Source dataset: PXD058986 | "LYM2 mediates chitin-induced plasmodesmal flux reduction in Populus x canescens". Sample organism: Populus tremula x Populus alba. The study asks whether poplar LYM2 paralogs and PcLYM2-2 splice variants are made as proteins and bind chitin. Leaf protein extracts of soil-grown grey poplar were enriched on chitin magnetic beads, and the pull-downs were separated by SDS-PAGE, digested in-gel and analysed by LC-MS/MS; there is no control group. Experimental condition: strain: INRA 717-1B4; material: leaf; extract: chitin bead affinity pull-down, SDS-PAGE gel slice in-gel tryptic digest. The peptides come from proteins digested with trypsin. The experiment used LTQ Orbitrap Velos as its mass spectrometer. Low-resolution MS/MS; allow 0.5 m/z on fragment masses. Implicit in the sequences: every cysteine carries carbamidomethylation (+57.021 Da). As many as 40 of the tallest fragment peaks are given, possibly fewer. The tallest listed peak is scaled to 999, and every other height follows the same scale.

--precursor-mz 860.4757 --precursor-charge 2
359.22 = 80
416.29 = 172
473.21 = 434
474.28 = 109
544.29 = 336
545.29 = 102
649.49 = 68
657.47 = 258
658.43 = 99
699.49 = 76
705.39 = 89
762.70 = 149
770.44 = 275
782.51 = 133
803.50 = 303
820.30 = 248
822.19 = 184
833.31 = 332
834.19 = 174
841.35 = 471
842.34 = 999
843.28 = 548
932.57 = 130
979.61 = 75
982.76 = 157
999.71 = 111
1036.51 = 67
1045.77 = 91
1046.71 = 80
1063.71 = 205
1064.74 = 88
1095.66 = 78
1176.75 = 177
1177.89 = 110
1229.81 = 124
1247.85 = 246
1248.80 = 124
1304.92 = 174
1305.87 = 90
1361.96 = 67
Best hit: ASFDGFLLVLLAGGPSR
Confidence: confident, 99%
Other possibilities: n/a
PTMs: none | Molecular formula: C80H126N20O22 | Explained intensity: 48%
Peaks accounted for: [(473.21, "y5"), (544.29, "y6"), (770.44, "y8"), (657.47, "y7"), (1247.85, "b12"), (1063.71, "b10"), (1176.75, "b11"), (1304.92, "b13"), (416.29, "y4"), (982.76, "y10"), (932.57, "b9-H2O"), (1229.81, "b12-H2O"), (1248.80, "b12 M+1"), (1177.89, "b11 M+1"), (474.28, "y5 M+1"), (545.29, "y6 M+1"), (658.43, "y7 M+1"), (1045.77, "b10-H2O"), (1305.87, "b13 M+1"), (1064.74, "b10 M+1"), (359.22, "y3"), (1095.66, "y11"), (1361.96, "b14")]